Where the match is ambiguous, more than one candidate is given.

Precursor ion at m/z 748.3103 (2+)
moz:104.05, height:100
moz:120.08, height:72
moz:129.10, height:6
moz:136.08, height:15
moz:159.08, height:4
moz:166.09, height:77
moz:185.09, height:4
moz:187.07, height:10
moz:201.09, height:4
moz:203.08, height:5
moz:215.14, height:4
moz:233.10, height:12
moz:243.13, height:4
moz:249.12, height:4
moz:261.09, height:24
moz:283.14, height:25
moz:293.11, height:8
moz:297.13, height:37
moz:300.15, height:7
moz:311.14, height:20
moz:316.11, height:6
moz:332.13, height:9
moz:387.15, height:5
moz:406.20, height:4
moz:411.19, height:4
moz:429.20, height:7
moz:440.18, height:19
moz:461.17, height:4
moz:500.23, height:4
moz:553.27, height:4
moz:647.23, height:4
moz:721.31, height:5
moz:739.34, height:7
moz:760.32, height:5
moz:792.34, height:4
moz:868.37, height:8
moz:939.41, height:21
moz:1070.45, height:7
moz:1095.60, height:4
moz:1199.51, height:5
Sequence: FYELGEEAMEMF
Assignment confidence: 0.99
Other possibilities: none found
Modified residues: none
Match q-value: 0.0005
Source protein: Potassium voltage-gated channel subfamily A member 2 (Kcna2, P63141)
Organism: Mus musculus
Peptide ends: one end was not made by the enzyme
Order not fixed by the main ion series: F1-Y2, G5-E6
Ions assigned: [(104.05, "immonium M"), (120.08, "immonium F"), (136.08, "immonium Y"), (159.08, "int(GE-CO)"), (166.09, "y1"), (187.07, "int(GE)"), (201.09, "int(EA)"), (203.08, "int(AM)"), (215.14, "int(EL-CO)"), (233.10, "int(ME-CO)"), (243.13, "int(EL)"), (261.09, "int(ME)"), (283.14, "a2"), (293.11, "int(YE)"), (297.13, "y2"), (300.15, "int(ELG)"), (311.14, "b2"), (316.11, "int(GEE)"), (332.13, "int(EAM)"), (387.15, "int(GEEA)"), (429.20, "int(ELGE)"), (440.18, "b3"), (461.17, "int(EEAM)"), (553.27, "b4"), (739.34, "b6"), (868.37, "b7"), (939.41, "b8"), (1070.45, "b9")]

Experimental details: Taxon: Mus musculus. Sample details: material: brain. Proteins were subjected to digestion with trypsin. Analysis was carried out on Q Exactive.